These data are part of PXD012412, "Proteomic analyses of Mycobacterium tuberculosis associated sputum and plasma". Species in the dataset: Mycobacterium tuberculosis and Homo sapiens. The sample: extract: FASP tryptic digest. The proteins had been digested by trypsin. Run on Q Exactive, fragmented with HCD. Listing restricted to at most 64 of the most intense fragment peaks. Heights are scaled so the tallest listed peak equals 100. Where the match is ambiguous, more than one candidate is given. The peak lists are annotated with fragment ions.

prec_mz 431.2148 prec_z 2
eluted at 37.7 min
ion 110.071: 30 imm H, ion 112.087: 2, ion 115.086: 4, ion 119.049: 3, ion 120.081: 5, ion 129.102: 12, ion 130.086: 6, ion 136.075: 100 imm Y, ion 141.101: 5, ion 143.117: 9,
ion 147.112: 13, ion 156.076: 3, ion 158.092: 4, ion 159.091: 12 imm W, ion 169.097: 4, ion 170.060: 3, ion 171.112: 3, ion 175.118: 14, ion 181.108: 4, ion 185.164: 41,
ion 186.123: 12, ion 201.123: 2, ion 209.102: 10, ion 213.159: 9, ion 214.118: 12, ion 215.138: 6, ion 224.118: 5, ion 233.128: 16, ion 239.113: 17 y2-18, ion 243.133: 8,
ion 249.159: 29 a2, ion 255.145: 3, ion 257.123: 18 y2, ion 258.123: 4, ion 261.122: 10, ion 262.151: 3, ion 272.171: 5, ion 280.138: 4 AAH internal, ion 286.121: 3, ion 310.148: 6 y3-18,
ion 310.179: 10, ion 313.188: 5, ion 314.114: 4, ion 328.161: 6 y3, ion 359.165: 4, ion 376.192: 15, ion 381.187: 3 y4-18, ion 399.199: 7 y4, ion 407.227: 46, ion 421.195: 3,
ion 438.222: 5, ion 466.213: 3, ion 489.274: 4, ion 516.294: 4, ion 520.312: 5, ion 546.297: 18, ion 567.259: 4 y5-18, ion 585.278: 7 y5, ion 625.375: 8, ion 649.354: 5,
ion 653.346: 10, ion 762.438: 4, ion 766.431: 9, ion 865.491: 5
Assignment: YLWAAHT (0.70)
Neutral mass: 860.415 Da